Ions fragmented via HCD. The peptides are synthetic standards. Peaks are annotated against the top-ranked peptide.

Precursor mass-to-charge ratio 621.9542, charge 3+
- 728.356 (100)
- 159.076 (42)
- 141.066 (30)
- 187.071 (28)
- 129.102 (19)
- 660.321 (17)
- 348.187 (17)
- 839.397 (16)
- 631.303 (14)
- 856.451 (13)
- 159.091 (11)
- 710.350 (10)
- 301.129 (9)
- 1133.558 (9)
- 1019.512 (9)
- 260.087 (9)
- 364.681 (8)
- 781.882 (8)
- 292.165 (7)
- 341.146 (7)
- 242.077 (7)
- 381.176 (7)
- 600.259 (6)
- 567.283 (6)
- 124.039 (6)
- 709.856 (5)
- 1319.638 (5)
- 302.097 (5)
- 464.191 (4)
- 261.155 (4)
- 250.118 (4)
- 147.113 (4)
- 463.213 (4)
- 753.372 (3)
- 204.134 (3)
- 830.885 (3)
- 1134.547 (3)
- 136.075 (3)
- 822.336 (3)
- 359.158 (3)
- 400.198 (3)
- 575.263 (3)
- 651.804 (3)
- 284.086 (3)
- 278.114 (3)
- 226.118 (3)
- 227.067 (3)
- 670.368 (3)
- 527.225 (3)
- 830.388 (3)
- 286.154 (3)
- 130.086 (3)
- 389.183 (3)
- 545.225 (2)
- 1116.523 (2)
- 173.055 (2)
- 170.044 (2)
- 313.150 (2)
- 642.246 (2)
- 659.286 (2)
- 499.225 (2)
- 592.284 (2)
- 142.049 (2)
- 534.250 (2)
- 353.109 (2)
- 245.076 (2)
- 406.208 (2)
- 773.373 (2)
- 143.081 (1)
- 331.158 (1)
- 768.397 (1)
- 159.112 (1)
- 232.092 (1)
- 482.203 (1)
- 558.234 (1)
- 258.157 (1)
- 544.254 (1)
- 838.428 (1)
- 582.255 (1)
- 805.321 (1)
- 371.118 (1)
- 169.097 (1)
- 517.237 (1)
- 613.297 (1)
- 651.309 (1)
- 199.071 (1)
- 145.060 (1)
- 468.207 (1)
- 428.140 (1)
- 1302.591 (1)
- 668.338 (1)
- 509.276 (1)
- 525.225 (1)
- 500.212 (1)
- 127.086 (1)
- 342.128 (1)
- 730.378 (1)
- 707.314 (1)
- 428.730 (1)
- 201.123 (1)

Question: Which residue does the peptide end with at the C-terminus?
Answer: Lysine (K)

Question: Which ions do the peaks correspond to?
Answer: 129.102 y1-H2O+ | 130.086 y1-NH3+ | 136.075 Y immonium | 145.060 internal GS | 147.113 y1+ | 159.076 a2+ | 159.091 W immonium | 169.097 internal PA | 173.055 internal DG | 187.071 b2+ | 204.134 y2+ | 227.067 internal ED-H2O | 242.077 internal DGS-H2O | 245.076 internal ED | 250.118 internal NY-CO | 258.157 internal VW-CO | 260.087 internal DGS | 261.155 y3+ | 278.114 internal NY | 284.086 b3-H2O+ | 286.154 internal VW | 292.165 internal YK | 301.129 internal WN | 302.097 b3+ | 331.158 y4-NH3+ | 348.187 y4+ | 359.158 internal DGSV | 364.681 y8++ | 381.176 internal PPAD | 400.198 internal VWN | 406.208 internal NYK | 428.140 b5-H2O+ | 428.730 y9++ | 463.213 y5+ | 464.191 internal WNY | 468.207 internal PPADS | 525.225 internal PPADSG | 534.250 y6+ | 545.225 b6+ | 567.283 y11++ | 592.284 internal WNYK | 613.297 y7-H2O+ | 631.303 y7+ | 651.804 y12-NH3++ | 660.321 y12++ | 709.856 y13++ | 710.350 y8-H2O+ | 728.356 y8+ | 753.372 y14++ | 773.373 y15-NH3++ | 781.882 y15++ | 830.388 y16-H2O++ | 830.885 y16-NH3++ | 839.397 y16++ | 856.451 y9+ | 1019.512 y10+ | 1116.523 y11-NH3+ | 1133.558 y11+ | 1319.638 y12+

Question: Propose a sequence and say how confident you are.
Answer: {"GEDGSVWNYKPPADSGGK": "99%"}